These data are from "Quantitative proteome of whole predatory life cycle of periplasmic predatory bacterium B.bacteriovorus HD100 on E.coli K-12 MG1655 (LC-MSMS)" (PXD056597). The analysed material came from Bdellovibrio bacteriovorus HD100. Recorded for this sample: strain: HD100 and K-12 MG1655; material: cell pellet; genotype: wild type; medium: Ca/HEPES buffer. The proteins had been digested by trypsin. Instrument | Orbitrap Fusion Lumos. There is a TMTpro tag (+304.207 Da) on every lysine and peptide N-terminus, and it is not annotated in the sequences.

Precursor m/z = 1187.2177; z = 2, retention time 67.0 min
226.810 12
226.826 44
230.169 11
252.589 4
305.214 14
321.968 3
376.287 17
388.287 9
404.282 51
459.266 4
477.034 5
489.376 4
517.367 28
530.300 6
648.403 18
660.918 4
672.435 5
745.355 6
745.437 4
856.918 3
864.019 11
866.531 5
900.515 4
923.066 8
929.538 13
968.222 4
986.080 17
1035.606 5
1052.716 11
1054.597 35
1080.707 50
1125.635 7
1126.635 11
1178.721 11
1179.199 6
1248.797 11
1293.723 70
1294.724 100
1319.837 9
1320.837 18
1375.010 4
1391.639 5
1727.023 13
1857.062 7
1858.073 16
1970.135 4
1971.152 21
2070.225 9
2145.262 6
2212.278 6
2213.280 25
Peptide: VIMKPAAPGTGVIAGGAVR 99%
Mods: only the fixed ones; Elemental formula: C94[13C]14H187N25[15N]4O27S; Matched intensity: 60%; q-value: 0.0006; Source protein: Small ribosomal subunit protein uS5 (rpsE, Q6MJ29); Position in protein: 95-113
What each peak is: 459.27 y5, 530.30 y6, 900.52 y10, 1054.60 y12, 1125.64 y13, 1293.72 y15, 1857.06 y17, 1970.14 y18, 404.28 b1, 517.37 b2, 648.40 b3, 1080.71 b4, 1248.80 b6, 1319.84 b7, 376.29 a1, 1052.72 a4, 672.44 KPAA internal, 305.21 cleaved tag, 1294.72 y15 13C, 1858.07 y17 13C